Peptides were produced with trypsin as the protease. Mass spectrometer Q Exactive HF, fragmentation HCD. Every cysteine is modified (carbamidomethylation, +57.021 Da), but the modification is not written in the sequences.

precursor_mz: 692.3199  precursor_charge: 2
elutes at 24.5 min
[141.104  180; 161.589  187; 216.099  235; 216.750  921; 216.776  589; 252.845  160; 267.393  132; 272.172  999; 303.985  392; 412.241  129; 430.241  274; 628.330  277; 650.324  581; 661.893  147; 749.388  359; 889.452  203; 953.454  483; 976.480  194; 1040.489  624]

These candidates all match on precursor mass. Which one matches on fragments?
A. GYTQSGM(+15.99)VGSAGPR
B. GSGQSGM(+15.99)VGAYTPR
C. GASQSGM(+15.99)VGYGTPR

Chosen: C (GASQSGM(+15.99)VGYGTPR).

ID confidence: confident
What each peak is: {"y2": 272.172, "y4": 430.241, "y6": 650.324, "y7": 749.388, "y9": 953.454, "y10": 1040.489, "b3": 216.099, "y9-CH4SO": 889.452}